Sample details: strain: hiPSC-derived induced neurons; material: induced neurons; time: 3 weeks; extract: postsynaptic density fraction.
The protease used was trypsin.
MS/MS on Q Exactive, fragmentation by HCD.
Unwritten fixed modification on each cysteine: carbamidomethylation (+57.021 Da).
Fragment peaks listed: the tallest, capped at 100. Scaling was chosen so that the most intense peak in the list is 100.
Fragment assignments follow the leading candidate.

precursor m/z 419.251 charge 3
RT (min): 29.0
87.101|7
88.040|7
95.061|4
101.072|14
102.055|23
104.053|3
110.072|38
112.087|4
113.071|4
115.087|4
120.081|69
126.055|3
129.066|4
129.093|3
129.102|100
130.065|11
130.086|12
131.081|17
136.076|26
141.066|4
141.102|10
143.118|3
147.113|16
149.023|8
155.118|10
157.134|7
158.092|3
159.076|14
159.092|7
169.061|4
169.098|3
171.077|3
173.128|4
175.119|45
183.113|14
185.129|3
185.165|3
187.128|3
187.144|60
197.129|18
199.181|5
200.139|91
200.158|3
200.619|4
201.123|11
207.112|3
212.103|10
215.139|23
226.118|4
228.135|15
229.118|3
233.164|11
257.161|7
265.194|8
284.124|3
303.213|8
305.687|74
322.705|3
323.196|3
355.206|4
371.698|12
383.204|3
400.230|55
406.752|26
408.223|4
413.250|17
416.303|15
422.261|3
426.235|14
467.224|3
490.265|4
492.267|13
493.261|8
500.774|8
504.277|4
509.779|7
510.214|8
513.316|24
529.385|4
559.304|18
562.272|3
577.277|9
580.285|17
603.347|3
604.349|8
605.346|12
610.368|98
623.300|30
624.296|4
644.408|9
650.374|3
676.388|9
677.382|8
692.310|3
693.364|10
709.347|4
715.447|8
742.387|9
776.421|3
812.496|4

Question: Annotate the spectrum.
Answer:
175.119 → y1 +R
303.213 → y2 +K
416.303 → y3 +L
529.385 → y4 +L
265.194 → y4^2
644.408 → y5 +D
322.705 → y5^2
715.447 → y6 +A
812.496 → y7 +P
406.752 → y7^2
158.092 → y1-NH3
200.139 → y3-NH3^2
426.235 → b4-H2O
709.347 → b7-H2O
102.055 → a1
413.250 → p-H2O^3
284.124 → int PAD
88.040 → Imm-D
112.087 → Imm-R-NH3

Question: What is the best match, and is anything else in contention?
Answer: ESKVPADLLKR (0.99)
Likely co-fragmented peptide: FKETVHIPGAR/3 at m/z 418.90, with y4 400.230, y5 513.316, y6 650.374, b6 742.387